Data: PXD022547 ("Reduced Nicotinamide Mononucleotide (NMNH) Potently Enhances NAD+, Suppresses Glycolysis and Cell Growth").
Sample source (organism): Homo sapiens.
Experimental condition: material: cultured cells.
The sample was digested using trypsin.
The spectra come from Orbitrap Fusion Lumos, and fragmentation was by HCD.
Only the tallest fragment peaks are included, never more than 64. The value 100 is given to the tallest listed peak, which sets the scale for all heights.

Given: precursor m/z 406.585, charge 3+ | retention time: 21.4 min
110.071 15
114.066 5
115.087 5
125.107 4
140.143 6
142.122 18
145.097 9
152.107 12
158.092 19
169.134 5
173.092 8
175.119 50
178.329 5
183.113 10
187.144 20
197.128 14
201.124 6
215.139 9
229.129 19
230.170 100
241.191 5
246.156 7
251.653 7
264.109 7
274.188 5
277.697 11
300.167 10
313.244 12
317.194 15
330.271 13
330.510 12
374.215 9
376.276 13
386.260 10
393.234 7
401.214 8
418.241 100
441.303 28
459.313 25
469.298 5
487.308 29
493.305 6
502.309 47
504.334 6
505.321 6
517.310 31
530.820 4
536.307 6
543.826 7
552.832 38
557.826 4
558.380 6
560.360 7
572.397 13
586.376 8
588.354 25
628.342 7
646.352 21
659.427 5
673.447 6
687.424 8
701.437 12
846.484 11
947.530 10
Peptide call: LTK[TMT6plex]EVTAAR - confident
Share of listed intensity explained: 75%
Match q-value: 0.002
Species: Homo sapiens
Measured neutral mass: 1216.733 Da
Residues whose order the peaks leave open: none
Fragment matches:
| m/z | ion |
|---|---|
| 145.097 | internal TA-CO |
| 158.092 | y1-NH3 |
| 173.092 | internal TA |
| 175.119 | y1 |
| 183.113 | internal VT-H2O |
| 187.144 | a2 |
| 197.128 | b2-H2O |
| 201.124 | internal VT |
| 215.139 | b2 |
| 229.129 | y2-NH3 |
| 230.170 | whole tag |
| 246.156 | y2 |
| 277.697 | b3-H2O++ |
| 300.167 | y3-NH3 |
| 317.194 | y3 |
| 401.214 | y4-NH3 |
| 418.241 | y4 |
| 441.303 | internal TK[TMT6plex]-H2O |
| 459.313 | internal TK[TMT6plex] |
| 469.298 | internal K[TMT6plex]E-H2O |
| 487.308 | internal K[TMT6plex]E |
| 493.305 | y7-H2O++ |
| 502.309 | y7++ |
| 517.310 | y5 |
| 543.826 | y8-H2O++ |
| 552.832 | y8++ |
| 572.397 | b3 |
| 586.376 | internal K[TMT6plex]EV |
| 588.354 | internal TK[TMT6plex]E |
| 628.342 | y6-H2O |
| 646.352 | y6 |
| 673.447 | a4 |
| 687.424 | internal TK[TMT6plex]EV |
| 701.437 | b4 |